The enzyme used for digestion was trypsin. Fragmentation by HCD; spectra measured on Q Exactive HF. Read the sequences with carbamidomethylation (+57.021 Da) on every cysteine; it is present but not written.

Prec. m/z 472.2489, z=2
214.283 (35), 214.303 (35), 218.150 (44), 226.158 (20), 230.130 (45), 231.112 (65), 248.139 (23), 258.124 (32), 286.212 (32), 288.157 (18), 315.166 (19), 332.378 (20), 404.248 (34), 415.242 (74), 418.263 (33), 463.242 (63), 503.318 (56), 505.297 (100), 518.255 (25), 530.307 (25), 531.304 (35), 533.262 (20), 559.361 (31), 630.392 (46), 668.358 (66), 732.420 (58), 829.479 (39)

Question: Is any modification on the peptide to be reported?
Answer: Yes, as follows: lactylation on K5.

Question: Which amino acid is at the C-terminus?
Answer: Lysine, i.e. K.

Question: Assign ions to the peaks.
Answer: y2 +AK 218.150; y3 +K(lac) 418.263; y4 +S 505.297; y5 +Y 668.358; b2-H2O 258.124; a2 248.139; parent-H2O 2+ 463.242

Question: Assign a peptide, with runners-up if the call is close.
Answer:
  QFYSK(lac)AK 90%

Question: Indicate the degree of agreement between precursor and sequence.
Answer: The error is +2.3 ppm relative to the theoretical m/z of 472.2478.

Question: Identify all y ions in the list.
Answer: y2, y3, y4 and y5.

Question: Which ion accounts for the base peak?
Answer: That's y4 at m/z 505.297, in other words the last 4 residues (SKAK), charge 1+.

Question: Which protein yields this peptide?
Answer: N-terminal Xaa-Pro-Lys N-methyltransferase 1 (NTMT1, Q9BV86), residues 11 to 17.